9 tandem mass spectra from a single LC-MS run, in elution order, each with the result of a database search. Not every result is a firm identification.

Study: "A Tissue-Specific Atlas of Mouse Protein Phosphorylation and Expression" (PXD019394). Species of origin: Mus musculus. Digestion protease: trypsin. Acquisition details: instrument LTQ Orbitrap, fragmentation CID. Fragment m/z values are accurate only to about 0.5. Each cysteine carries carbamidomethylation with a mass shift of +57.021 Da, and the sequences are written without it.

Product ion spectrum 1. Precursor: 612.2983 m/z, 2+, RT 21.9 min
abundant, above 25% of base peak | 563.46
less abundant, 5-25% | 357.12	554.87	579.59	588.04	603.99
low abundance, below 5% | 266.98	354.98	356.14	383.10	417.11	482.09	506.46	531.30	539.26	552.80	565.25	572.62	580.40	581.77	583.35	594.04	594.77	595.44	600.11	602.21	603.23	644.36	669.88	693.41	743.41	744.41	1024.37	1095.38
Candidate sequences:
  KANS[Phospho]VINNQR (prob. 99%)
Formula: C46H83N18O19P
Protein's organism: Mus musculus
Order taken from the database: K1-V5, N7-R10
Fragment ions:
b4-H3PO4+ 383.10
y4+ 531.30
y9-H2O++ 539.26
prec-H3PO4++ 563.46
b6-H3PO4+ 595.44
prec-H2O++ 603.23
y5+ 644.36

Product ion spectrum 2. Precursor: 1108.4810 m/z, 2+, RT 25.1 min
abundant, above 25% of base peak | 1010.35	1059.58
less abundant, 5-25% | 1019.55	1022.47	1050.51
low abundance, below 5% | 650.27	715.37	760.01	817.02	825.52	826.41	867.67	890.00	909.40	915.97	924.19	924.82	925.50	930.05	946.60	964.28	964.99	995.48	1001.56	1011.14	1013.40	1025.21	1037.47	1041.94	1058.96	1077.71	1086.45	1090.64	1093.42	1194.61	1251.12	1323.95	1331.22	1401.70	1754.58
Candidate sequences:
  T[Phospho]ASEGS[Phospho]EAETPEAPKQPAKK (prob. 45%)
  TAS[Phospho]EGS[Phospho]EAETPEAPKQPAKK (prob. 30%)
  TAS[Phospho]EGSEAET[Phospho]PEAPKQPAKK (prob. 10%)
Positional isomers that this scan does not fully resolve.
Protein's organism: Mus musculus
Fragment ions (first sequence):
y17-H3PO4++ 890.00
b9-H3PO4+ 924.19
y17-H2O++ 930.05
b10-H3PO4+ 1025.21
prec-H3PO4++ 1059.58
y10+ 1093.42
y11+ 1194.61

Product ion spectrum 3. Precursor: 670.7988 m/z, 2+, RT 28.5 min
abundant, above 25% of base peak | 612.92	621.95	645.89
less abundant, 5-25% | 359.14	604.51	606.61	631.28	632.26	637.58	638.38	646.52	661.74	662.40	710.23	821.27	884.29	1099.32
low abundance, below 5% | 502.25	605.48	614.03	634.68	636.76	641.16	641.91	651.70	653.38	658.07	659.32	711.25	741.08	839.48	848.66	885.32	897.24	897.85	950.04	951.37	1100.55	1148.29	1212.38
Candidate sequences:
  KLMEEPSS[Phospho]PSR (prob. 80%)
  KLMEEPS[Phospho]SPSR (prob. 15%)
Positional isomers that this scan does not fully resolve.
Protein's organism: Mus musculus
Fragment ions (first sequence):
y3+ 359.14
b4+ 502.25
y10++ 606.61
prec-H3PO4++ 621.95
b5+ 631.28
prec-H2O++ 661.74
y6+ 710.23
y7-H2O+ 821.27
b8-H3PO4+ 884.29
b8-H3PO4+ M+1 885.32
y8-NH3+ 951.37
y9+ 1099.32
y10+ 1212.38

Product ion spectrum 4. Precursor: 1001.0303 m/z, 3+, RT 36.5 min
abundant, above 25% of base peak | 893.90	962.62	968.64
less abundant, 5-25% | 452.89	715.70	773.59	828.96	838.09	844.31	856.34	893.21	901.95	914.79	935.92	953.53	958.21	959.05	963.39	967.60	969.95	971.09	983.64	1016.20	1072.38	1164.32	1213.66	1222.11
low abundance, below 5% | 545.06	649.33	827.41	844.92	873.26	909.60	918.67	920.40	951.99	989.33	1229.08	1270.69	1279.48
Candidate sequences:
  SGSNDDS[Phospho]DIDIQEDDES[Phospho]DSELEDRR (prob. 60%)
  SGSNDDS[Phospho]DIDIQEDDESDS[Phospho]ELEDRR (prob. 35%)
Positional isomers that this scan does not fully resolve.
Protein's organism: Mus musculus
Fragment ions (first sequence):
y7++ 452.89
y12++ 773.59
y13-H2O++ 828.96
y13++ 838.09
b9-H3PO4+ 873.26
y14-H2O++ or y14-NH3++ 893.21
y14++ 901.95
y15-H3PO4++ 909.60
prec-H3PO4+++ 968.64
y16++ 1016.20
y17++ 1072.38
y20-H3PO4++ 1222.11
y21-H3PO4++ 1279.48

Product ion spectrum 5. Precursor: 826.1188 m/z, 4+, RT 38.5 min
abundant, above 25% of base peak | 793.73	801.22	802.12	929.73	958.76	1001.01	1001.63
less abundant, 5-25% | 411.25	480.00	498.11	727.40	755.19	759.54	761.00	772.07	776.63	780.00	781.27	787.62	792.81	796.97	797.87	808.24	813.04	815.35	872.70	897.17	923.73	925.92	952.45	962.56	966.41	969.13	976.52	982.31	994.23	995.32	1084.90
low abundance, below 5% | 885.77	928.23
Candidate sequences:
  GGGEGASPADARFPEDQTPITNS[Phospho]PASAGDHVGR (prob. 50%)
  GGGEGAS[Phospho]PADARFPEDQTPITNSPASAGDHVGR (prob. 25%)
  GGGEGASPADARFPEDQTPITNSPAS[Phospho]AGDHVGR (prob. 5%)
Positional isomers that this scan does not fully resolve.
Protein's organism: Mus musculus
Fragment ions (first sequence):
b6-H2O+ 411.25
b7-H2O+ 498.11
y21+++ 759.54
y15++ 780.00
prec-H3PO4++++ 801.22
b17-H2O++ 813.04
y25+++ or y26-H3PO4+++ 897.17
y26+++ 929.73
y27+++ or b30-H3PO4+++ 958.76
y10+ 966.41
y28+++ 982.31
b22++ 1084.90

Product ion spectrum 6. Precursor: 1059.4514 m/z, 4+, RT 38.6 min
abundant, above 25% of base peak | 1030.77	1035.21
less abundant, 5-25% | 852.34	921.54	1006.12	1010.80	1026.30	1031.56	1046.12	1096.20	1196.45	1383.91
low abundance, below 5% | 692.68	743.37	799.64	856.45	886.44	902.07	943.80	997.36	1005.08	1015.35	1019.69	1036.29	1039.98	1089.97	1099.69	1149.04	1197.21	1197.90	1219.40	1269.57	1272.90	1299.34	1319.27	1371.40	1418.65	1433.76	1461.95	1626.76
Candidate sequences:
  NTADHDES[Phospho]PPRTPTGNAPSSESDIDISS[Phospho]PNVSHDESIAK (prob. 15%)
  NTADHDES[Phospho]PPRTPTGNAPSSES[Phospho]DIDISSPNVSHDESIAK (prob. 10%)
  NTADHDES[Phospho]PPRTPTGNAPSS[Phospho]ESDIDISSPNVSHDESIAK (prob. 5%)
  NTADHDES[Phospho]PPRTPTGNAPS[Phospho]SESDIDISSPNVSHDESIAK (prob. 5%)
Positional isomers that this scan does not fully resolve.
Fragment ions (first sequence):
b8-H3PO4+ 852.34
y8+ 886.44
y30-H3PO4+++ or y29+++ 1030.77
prec-H3PO4++++ 1035.21
y31+++ 1096.20
y10+ 1099.69
y11+ 1196.45

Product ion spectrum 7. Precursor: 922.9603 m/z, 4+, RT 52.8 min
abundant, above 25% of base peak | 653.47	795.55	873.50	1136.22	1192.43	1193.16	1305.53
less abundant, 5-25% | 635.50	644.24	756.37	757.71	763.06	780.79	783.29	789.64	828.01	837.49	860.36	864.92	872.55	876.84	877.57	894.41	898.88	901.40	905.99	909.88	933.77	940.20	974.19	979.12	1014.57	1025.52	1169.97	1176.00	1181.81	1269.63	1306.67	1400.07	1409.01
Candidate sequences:
  LKEQLNHNPS[Phospho]PSSVVFVQEGLPFSTPQVDSSIK (prob. 65%)
  LKEQLNHNPSPS[Phospho]SVVFVQEGLPFSTPQVDSSIK (prob. 15%)
  LKEQLNHNPSPSS[Phospho]VVFVQEGLPFSTPQVDSSIK (prob. 10%)
Positional isomers that this scan does not fully resolve.
Protein's organism: Mus musculus
Fragment ions (first sequence):
y12++ 653.47
b20+++ or b14-H3PO4++ 757.71
b21+++ 795.55
y8+ 873.50
b23+++ 876.84
b24+++ 905.99
y9+ 974.19
b17++ 979.12
b20++ 1136.22
y22++ 1176.00
b21++ or b22-H3PO4++ 1192.43
y12+ 1305.53
y12+ M+1 1306.67

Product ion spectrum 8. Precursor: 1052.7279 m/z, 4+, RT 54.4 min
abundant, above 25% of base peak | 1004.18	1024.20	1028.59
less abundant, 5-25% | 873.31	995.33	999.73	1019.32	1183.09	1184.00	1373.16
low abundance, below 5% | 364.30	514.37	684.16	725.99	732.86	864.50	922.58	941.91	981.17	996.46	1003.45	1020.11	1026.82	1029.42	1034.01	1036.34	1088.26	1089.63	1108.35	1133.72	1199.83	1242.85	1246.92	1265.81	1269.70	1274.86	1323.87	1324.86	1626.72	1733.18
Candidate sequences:
  SGFARPGDLEFEDFSQVINRVPS[Phospho]DSSLGT[Phospho]PDGRPELR (prob. 20%)
  SGFARPGDLEFEDFSQVINRVPS[Phospho]DSS[Phospho]LGTPDGRPELR (prob. 15%)
  SGFARPGDLEFEDFSQVINRVPS[Phospho]DS[Phospho]SLGTPDGRPELR (prob. 10%)
Positional isomers that this scan does not fully resolve.
Fragment ions (first sequence):
y4+ 514.37
y13-H3PO4++ 684.16
b28-H2O+++ 1024.20
prec-H3PO4++++ 1028.59
b20++ 1133.72
b21++ 1183.09
b33-H3PO4+++ 1199.83
b24-H3PO4++ 1323.87

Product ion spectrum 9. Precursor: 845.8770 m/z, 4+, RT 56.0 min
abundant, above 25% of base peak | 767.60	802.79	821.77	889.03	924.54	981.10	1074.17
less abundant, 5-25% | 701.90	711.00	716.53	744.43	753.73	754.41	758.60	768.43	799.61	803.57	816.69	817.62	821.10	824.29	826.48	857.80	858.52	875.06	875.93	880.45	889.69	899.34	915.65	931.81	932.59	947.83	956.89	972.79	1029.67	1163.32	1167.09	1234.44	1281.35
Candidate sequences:
  KVPVPEGLDLDAWINEPPSDS[Phospho]ES[Phospho]EDEKPK (prob. 35%)
  KVPVPEGLDLDAWINEPPS[Phospho]DSES[Phospho]EDEKPK (prob. 30%)
  KVPVPEGLDLDAWINEPPS[Phospho]DS[Phospho]ESEDEKPK (prob. 25%)
Positional isomers that this scan does not fully resolve.
Protein's organism: Mus musculus
Fragment ions (first sequence):
b13++ 711.00
y17+++ 716.53
b14-H2O++ 758.60
b14++ 767.60
y13++ 802.79
b16++ 889.03
y15++ 924.54
y16++ 981.10
b19++ 1029.67
y17++ 1074.17
y19++ 1167.09
y21++ 1281.35